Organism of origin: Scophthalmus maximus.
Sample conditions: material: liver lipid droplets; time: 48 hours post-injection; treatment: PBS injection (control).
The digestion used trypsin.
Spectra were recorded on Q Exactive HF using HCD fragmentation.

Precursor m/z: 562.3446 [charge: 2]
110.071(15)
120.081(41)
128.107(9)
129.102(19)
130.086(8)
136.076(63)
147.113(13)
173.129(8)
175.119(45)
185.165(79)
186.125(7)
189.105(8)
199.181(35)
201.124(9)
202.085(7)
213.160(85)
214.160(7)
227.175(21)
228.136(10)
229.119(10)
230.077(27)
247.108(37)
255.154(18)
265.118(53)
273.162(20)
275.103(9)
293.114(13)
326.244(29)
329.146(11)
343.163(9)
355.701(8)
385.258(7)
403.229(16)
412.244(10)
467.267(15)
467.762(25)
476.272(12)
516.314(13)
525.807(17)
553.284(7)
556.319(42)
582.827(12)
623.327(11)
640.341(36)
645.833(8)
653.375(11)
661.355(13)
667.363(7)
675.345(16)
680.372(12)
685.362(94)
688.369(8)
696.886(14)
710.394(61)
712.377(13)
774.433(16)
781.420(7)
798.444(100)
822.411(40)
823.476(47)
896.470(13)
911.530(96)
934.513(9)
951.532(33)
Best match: VLLLEGNPLR (prob. 99%)
Monoisotopic mass: 1122.6761 Da
Precursor error: -1.3 ppm
Explained intensity: 37%
Cleavages seen: 6 of 9
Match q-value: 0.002
Explained peaks:
110.071(15) <none>
120.081(41) <none>
128.107(9) <none>
129.102(19) <none>
130.086(8) <none>
136.076(63) <none>
147.113(13) <none>
173.129(8) <none>
175.119(45) <y1>
185.165(79) <a2>
186.125(7) <none>
189.105(8) <none>
199.181(35) <none>
201.124(9) <none>
202.085(7) <none>
213.160(85) <b2>
214.160(7) <none>
227.175(21) <none>
228.136(10) <none>
229.119(10) <none>
230.077(27) <none>
247.108(37) <none>
255.154(18) <none>
265.118(53) <none>
273.162(20) <none>
275.103(9) <none>
293.114(13) <none>
326.244(29) <b3>
329.146(11) <none>
343.163(9) <none>
355.701(8) <none>
385.258(7) <y3>
403.229(16) <none>
412.244(10) <none>
467.267(15) <none>
467.762(25) <none>
476.272(12) <none>
516.314(13) <none>
525.807(17) <none>
553.284(7) <none>
556.319(42) <y5>
582.827(12) <none>
623.327(11) <none>
640.341(36) <none>
645.833(8) <none>
653.375(11) <none>
661.355(13) <none>
667.363(7) <none>
675.345(16) <none>
680.372(12) <none>
685.362(94) <y6>
688.369(8) <none>
696.886(14) <none>
710.394(61) <none>
712.377(13) <none>
774.433(16) <none>
781.420(7) <y7-NH3>
798.444(100) <y7>
822.411(40) <none>
823.476(47) <none>
896.470(13) <none>
911.530(96) <y8>
934.513(9) <none>
951.532(33) <none>
Looks chimeric with: EYLDNVQLGHILDR [z=3] - b2 293.114, y3 403.229, y4 516.314, y5 653.375, y6 710.394, y7 823.476, y8 951.532